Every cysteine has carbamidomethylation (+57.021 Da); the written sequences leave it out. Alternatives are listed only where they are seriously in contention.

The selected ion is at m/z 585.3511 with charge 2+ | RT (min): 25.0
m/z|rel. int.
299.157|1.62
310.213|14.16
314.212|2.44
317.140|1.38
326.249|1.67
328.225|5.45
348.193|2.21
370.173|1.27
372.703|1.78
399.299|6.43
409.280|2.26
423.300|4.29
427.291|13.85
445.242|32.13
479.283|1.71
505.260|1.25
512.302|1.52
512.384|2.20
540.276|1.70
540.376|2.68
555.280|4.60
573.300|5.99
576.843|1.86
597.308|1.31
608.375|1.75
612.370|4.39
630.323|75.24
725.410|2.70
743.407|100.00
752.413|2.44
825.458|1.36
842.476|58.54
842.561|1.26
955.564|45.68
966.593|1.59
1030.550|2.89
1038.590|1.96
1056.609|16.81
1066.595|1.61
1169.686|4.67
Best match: ITLVLGQPGSGK (confident)
Modified residues: none | Intensity explained: 90% | Cleavages seen: 8 of 11 | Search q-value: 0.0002 | Precursor neutral mass: 1168.688 Da | Order not fixed by the main ion series: G9-K12
Ions assigned: y(4) = 348.19; y(5) = 445.24; y(6) = 573.30; y(7) = 630.32; y(8) = 743.41; y(9) = 842.48; y(10) = 955.56; y(11) = 1056.61; b(3) = 328.23; b(4) = 427.29; b(5) = 540.38; y(9)-NH3 = 825.46; y(11)-H2O = 1038.59; b(3)-H2O = 310.21; b(4)-H2O = 409.28; a(4) = 399.30; a(5) = 512.38; precursor-NH3++ = 576.84; precursor = 1169.69; internal-QPGS = 370.17

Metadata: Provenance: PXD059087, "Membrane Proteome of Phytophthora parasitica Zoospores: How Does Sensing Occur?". Organism: Phytophthora nicotianae. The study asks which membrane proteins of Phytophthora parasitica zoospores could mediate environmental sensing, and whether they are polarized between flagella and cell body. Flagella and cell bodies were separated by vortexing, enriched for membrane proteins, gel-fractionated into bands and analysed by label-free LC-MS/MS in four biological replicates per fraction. Digestion was done with trypsin. Data were collected on timsTOF Pro.